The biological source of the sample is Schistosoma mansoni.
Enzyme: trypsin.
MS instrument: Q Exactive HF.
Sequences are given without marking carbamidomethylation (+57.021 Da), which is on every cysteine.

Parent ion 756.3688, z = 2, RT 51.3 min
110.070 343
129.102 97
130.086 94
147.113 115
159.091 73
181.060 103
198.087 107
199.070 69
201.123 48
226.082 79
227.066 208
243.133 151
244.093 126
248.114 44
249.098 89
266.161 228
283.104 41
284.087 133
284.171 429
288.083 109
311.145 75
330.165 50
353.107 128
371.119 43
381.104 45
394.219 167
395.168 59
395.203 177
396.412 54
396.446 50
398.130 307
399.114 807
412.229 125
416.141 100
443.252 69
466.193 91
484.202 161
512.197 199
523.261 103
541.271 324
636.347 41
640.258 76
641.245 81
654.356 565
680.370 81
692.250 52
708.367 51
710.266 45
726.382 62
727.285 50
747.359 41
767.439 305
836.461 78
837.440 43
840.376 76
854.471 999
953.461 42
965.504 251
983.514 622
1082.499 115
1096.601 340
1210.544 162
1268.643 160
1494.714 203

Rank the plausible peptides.
- QDGDLESLLEQHK (confidence 99%)

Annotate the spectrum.
- imm H, 110.070
- y1-H2O, 129.102
- y1-NH3, 130.086
- y1, 147.113
- internal SL, 201.123
- b2-H2O, 226.082
- b2-NH3, 227.066
- internal LE, 243.133
- b2, 244.093
- y2-H2O, 266.161
- b3-H2O, 283.104
- b3-NH3, 284.087
- y2, 284.171
- internal DGD, 288.083
- internal LES, 330.165
- y3-H2O, 394.219
- internal EQH, 395.168
- y3-NH3, 395.203
- b4-H2O, 398.130
- b4-NH3, 399.114
- y3, 412.229
- b4, 416.141
- internal LESL, 443.252
- b5-NH3, 512.197
- y4-H2O, 523.261
- y4, 541.271
- y5-H2O, 636.347
- b6-H2O, 640.258
- b6-NH3, 641.245
- y5, 654.356
- b7-H2O, 727.285
- precursor-H2O++, 747.359
- y6, 767.439
- y7-H2O, 836.461
- y7-NH3, 837.440
- b8-H2O, 840.376
- y7, 854.471
- b9-H2O, 953.461
- y8-H2O, 965.504
- y8, 983.514
- b10-H2O, 1082.499
- y9, 1096.601
- y11, 1268.643